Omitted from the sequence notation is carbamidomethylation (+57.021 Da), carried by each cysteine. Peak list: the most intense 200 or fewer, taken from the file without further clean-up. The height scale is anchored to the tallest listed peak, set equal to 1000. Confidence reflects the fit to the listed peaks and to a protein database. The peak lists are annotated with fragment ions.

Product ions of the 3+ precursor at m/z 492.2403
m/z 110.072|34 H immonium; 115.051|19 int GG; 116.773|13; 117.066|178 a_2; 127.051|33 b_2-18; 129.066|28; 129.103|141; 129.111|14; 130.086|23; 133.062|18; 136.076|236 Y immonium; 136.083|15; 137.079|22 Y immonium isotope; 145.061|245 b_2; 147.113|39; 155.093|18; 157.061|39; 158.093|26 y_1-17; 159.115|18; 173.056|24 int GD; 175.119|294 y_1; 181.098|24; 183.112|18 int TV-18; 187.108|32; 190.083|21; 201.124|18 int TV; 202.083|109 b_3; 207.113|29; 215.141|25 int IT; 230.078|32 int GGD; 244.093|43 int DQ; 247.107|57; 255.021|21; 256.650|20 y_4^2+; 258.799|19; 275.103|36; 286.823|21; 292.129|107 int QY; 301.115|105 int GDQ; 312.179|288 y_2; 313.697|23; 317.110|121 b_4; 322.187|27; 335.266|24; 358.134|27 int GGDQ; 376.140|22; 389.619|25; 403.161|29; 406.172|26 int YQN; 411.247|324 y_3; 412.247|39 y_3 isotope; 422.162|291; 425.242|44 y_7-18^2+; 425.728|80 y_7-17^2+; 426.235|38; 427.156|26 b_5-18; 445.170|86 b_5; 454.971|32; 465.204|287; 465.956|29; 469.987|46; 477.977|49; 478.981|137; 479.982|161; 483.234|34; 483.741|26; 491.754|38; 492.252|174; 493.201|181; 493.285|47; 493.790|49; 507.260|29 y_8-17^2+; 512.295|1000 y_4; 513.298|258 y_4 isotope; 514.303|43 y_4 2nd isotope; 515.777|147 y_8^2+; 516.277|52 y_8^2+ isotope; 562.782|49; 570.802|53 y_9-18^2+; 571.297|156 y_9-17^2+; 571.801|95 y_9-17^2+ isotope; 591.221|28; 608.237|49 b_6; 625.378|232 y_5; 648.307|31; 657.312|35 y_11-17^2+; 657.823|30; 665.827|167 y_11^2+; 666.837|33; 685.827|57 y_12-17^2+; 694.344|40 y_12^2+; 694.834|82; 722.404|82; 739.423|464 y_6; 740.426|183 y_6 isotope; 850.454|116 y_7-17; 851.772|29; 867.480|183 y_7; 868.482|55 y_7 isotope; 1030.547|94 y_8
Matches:
1) SGGDQYQNITVHR - 99%
Chemical formula: C61H95N21O22; Error: +2.0 ppm; Matched intensity: 69%; Bonds covered: 12 of 12; Protein match: X-ray repair cross-complementing protein 5 (XRCC5, P13010); Protein's organism: Homo sapiens

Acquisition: The analysed material came from Homo sapiens. Which fragmentation method? HCD.